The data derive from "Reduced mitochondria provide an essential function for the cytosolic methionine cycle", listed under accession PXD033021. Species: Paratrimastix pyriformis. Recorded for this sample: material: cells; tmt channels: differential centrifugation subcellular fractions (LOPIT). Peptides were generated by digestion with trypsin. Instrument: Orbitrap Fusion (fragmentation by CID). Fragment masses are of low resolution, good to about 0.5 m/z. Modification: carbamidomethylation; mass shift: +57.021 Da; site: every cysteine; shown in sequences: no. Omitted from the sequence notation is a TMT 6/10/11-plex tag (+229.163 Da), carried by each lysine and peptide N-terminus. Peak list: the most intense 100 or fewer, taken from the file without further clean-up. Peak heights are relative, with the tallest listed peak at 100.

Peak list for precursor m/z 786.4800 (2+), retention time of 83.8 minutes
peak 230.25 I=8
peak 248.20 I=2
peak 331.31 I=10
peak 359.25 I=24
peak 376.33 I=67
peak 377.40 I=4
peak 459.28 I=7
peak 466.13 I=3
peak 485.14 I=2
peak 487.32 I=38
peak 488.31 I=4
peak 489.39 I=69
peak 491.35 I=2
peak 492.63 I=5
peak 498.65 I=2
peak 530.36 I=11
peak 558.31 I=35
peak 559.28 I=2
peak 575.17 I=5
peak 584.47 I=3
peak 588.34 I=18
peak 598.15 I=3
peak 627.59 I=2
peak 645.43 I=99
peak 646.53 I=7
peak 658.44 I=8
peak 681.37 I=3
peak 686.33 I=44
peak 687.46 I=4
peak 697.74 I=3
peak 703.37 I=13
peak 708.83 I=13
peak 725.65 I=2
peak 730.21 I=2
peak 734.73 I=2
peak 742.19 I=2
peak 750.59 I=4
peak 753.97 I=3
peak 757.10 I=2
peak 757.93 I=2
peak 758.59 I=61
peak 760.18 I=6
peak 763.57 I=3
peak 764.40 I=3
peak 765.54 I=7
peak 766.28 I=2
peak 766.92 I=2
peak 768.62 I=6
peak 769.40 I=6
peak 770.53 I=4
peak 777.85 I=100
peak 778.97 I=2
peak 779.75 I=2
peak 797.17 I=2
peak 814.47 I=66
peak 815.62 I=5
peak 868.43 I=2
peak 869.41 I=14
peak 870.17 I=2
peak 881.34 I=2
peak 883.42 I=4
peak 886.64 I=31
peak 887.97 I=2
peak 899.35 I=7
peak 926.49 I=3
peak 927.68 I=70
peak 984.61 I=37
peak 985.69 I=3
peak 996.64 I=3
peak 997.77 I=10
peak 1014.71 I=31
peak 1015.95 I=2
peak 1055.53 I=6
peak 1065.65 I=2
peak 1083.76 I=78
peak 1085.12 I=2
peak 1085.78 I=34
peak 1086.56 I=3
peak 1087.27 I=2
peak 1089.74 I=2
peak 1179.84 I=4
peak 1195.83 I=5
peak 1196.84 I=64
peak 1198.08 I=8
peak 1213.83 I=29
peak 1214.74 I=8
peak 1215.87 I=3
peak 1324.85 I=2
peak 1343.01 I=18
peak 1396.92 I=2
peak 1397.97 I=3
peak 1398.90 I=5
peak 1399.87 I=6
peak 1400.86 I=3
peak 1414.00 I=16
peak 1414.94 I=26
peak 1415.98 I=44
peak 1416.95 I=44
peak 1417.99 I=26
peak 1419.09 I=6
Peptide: EQAQQLGVLK (prob. 99%)
Mods: only the fixed ones
Chemical formula: C64[13C]8H124N16[15N]2O20
Error: +0.4 ppm
Share of listed intensity explained: 73%
Backbone bonds with an ion: 9 of 9
Protein's organism: Paratrimastix pyriformis
Neutral mass: 1570.945 Da
Annotated peaks: 331.31 a(1)+, 359.25 b(1)+, 376.33 y(1)+, 377.40 y(1)+ isotope, 459.28 a(2)+, 487.32 b(2)+, 488.31 b(2)+ isotope, 489.39 y(2)+, 530.36 a(3)+, 558.31 b(3)+, 559.28 b(3)+ isotope, 588.34 y(3)+, 627.59 y(4)-H2O+, 645.43 y(4)+, 646.53 y(4)+ isotope, 658.44 a(4)+, 686.33 b(4)+, 687.46 b(4)+ isotope, 758.59 y(5)+, 777.85 prec-H2O++, 814.47 b(5)+, 815.62 b(5)+ isotope, 886.64 y(6)+, 927.68 b(6)+, 984.61 b(7)+, 985.69 b(7)+ isotope, 997.77 y(7)-NH3+, 1014.71 y(7)+, 1065.65 b(8)-H2O+, 1083.76 b(8)+, 1085.78 y(8)+, 1195.83 y(9)-H2O+, 1196.84 b(9)+, 1213.83 y(9)+, 1214.74 y(9)+ isotope